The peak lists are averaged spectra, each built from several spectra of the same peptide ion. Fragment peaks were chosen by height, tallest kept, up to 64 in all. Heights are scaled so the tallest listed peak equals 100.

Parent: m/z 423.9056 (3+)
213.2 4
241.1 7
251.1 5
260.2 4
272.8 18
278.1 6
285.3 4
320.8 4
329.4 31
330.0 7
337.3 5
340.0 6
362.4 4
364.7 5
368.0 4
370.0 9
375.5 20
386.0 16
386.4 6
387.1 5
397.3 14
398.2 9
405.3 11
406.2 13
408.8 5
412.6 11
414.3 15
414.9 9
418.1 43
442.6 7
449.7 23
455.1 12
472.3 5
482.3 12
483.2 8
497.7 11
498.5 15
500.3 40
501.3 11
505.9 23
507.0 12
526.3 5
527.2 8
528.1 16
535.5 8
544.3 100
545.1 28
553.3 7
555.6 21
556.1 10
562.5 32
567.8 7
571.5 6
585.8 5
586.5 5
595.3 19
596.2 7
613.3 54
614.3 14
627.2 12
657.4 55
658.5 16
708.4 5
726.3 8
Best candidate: C[+57.0215]PEILIFHLK
Probability correct: 0.99
Other candidates: n/a
Modified residues: carbamidomethylation on C1 | Formula: C60H96N14O14S | Monoisotopic mass: 1268.6951 Da | Organism: Schizosaccharomyces pombe
Ions assigned:
260.2 → y2 +LK
397.3 → y3 +H
544.3 → y4 +F
272.8 → y4 2+
657.4 → y5 +I
329.4 → y5 2+
386.0 → y6 2+ +L
555.6 → y9 2+ +PEI
500.3 → b4
613.3 → b5 +L
726.3 → b6 +I
505.9 → b8 2+ +FH
562.5 → b9 2+ +L
526.3 → y4-H2O
595.3 → b5-H2O
708.4 → b6-H2O
418.1 → prec-H2O 3+
501.3 → b4 M+1
596.2 → b5-H2O M+1
614.3 → b5 M+1
658.5 → y5 M+1

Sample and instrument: Species: Schizosaccharomyces pombe. The experiment used CID for fragmentation. The fragment scans are low resolution (about ±0.5 m/z).